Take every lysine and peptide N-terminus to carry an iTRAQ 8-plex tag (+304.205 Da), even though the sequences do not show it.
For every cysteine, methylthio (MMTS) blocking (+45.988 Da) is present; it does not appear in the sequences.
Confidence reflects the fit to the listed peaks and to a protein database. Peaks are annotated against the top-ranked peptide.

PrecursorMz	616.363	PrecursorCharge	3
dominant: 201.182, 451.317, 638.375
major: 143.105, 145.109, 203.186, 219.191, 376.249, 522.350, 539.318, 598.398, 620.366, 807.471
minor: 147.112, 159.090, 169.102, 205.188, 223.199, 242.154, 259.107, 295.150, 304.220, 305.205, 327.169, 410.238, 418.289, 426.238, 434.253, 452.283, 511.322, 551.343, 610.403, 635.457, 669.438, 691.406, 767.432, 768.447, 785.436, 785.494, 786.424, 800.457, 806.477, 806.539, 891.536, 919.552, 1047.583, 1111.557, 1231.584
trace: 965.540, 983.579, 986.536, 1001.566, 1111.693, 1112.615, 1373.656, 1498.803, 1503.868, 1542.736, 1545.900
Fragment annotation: b(1) (376.249), internal-PALQ (410.238), y(1) (451.317), a(2) (511.322), b(2) (539.318), y(2) (598.398), b(3)-18 (620.366), b(3) (638.375), y(4) (800.457), b(5) (806.477), b(6) (919.552)
Top candidate: AYVPALQMAFK, near certain
Backbone bonds with an ion: 8 of 10 | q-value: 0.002 | Measured neutral mass: 1846.067 Da

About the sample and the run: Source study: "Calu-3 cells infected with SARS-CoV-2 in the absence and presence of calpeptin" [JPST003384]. Source species: Homo sapiens. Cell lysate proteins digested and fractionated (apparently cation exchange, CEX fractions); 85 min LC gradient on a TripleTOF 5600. Conditions of this sample: strain: Calu-3; material: cells. Digested with trypsin. Source instrument: TripleTOF 5600.